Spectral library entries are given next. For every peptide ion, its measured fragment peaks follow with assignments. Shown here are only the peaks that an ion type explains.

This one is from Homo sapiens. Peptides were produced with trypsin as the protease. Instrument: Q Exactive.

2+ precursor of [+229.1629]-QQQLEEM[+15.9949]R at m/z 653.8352
101.0709	104	Q immonium
102.0549	145	E immonium
112.0868	97	R-NH3 immonium
158.0924	254	y1-NH3
175.1189	718	y1
230.1701	999	whole tag
258.1561	977	y2-CH4SO
322.1544	95	y2
330.2333	306	a1
358.2284	552	b1
387.1989	256	y3-CH4SO
458.2935	90	a2
486.2872	420	b2
516.2406	106	y4-CH4SO
586.3492	185	a3
614.3452	840	b3
629.3246	104	y5-CH4SO
699.4347	99	a4
710.4059	61	b4-NH3
727.4297	559	b4
828.4771	231	a5
839.4439	78	b5-NH3
856.4719	936	b5
885.4415	344	y7-CH4SO
957.5183	284	a6
985.5147	610	b6
Match confidence: confident, 99%

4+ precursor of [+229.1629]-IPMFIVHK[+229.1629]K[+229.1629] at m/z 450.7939
110.0717	272	H immonium
120.0810	999	F immonium
229.0998	25	internal PM
230.1699	667	whole tag
290.8683	103	y3+++
315.2601	217	a1
343.2548	995	b1
376.2741	214	y1
440.3091	35	b2
541.8757	144	y5++
543.3527	121	a3
571.3479	527	b3
615.4093	38	y6++
690.4249	163	a4
718.4120	344	b4
733.5336	356	y2
831.4985	49	b5
870.5933	794	y3
969.6586	417	y4
Match confidence: confident, 99%

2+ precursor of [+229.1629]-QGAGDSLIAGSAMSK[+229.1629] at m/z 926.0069
230.1701	999	whole tag
358.2274	143	b1
376.2752	259	y1
415.2506	100	b2
458.2924	75	a3
463.3070	139	y2
658.3362	210	b5
745.3672	226	b6
858.4532	210	b7
971.5368	117	b8
Match confidence: confident, 99%